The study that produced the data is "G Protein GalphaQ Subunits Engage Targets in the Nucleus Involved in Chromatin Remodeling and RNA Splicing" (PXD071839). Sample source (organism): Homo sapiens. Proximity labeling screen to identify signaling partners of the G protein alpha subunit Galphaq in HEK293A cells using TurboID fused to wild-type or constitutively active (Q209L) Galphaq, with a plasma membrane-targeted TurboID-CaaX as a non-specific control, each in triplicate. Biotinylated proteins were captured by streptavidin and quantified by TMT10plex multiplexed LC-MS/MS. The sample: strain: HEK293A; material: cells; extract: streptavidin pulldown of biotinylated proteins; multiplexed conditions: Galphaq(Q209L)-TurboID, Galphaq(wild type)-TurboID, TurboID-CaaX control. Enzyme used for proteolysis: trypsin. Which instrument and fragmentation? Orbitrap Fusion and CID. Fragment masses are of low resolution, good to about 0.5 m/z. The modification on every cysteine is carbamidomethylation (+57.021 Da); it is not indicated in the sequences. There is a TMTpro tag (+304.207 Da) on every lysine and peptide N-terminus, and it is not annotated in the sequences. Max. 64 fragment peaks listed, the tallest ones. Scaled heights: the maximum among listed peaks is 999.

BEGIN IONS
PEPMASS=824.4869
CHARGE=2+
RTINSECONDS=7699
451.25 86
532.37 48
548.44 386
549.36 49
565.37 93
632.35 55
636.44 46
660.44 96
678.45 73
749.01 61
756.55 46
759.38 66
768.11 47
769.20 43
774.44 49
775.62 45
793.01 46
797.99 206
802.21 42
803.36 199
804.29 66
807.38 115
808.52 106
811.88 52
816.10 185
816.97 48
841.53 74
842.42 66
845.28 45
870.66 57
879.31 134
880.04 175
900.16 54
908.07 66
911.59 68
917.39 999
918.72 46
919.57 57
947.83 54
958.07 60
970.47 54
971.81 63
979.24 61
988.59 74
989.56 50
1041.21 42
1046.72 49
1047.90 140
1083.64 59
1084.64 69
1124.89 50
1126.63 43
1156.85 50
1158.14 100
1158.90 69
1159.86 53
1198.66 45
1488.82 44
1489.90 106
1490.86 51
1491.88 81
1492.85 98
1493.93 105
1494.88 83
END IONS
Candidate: NLQFYLNK [99%]
Modifications: only the fixed ones; Molecular formula: C65[13C]14H124N14[15N]4O19; Explained intensity: 22%; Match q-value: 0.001; Species: Homo sapiens; Measured neutral mass: 1646.959 Da; Order taken from the database: N1-L2
Labelled peaks: 451.25: y1; 532.37: b2; 548.44: y2-NH3; 549.36: y2-NH3+i; 565.37: y2; 632.35: a3; 660.44: b3; 678.45: y3; 807.38: b4; 841.53: y4; 970.47: b5; 988.59: y5; 989.56: y5+i; 1083.64: b6